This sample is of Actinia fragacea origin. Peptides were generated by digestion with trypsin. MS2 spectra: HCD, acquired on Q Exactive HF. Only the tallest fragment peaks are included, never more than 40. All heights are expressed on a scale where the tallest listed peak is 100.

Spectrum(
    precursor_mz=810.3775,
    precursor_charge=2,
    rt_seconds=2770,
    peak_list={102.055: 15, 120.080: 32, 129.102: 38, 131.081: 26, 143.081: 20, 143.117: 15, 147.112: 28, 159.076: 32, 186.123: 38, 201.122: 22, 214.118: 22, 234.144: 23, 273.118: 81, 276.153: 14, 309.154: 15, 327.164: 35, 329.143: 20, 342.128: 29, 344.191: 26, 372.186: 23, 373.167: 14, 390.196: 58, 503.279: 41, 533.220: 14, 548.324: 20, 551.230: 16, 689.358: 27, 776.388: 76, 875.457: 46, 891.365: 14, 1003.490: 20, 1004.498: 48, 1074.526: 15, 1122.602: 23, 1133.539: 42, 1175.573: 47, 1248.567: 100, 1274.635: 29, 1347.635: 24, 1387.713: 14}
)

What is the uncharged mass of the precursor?
The expression (m/z − 1.00728) × 2 evaluates to 1618.740 Da.

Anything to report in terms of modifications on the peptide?
None to report.

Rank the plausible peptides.
SANVDEEVSWINEK [0.99]

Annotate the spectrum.
102.06 -> immonium E, 129.10 -> y1-18, 131.08 -> a2, 147.11 -> y1, 159.08 -> b2, 186.12 -> internal NV-28, 214.12 -> internal NV, 273.12 -> b3, 276.15 -> y2, 329.14 -> internal NVD, 344.19 -> a4, 372.19 -> b4, 373.17 -> y3-17, 390.20 -> y3, 503.28 -> y4, 689.36 -> y5, 776.39 -> y6, 875.46 -> y7, 1004.50 -> y8, 1133.54 -> y9, 1248.57 -> y10, 1347.64 -> y11